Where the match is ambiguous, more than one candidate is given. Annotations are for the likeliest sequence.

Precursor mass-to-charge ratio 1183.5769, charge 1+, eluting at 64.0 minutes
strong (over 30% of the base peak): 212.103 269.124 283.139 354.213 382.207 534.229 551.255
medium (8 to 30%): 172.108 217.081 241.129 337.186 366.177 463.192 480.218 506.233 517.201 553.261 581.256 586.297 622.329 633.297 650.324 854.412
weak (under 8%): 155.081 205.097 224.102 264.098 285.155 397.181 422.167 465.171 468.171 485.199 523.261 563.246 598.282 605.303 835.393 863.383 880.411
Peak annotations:
- 205.097: y1
- 217.081: b2
- 581.256: b6-NH3
- 586.297: y5
- 598.282: b6
- 854.412: y8
- 863.383: b9-NH3
- 880.411: b9
Ranking:
1) SELPGNPNAVW (0.90)
Modified residues: none
Precursor mass error: +2.3 ppm
Bond coverage: 5 of 10
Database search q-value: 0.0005
Protein match: Splicing factor 3B subunit 3 (SF3B3, Q15393)
Location: 450-460
Protein's organism: Homo sapiens
Neutral mass: 1182.570 Da
Stretches of unproven order: S1-E2, P4-N6, P7-A9

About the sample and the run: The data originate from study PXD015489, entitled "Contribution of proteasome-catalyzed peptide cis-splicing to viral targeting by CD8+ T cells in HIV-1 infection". The biological material was derived from Homo sapiens. Conditions of this sample: strain: C8166; material: T cell line cells; treatment: uninfected; extract: HLA class I-bound peptides (W6/32 immunoprecipitation). Which protease was used? None; the peptides were measured undigested. The spectra were recorded on Orbitrap Fusion Lumos.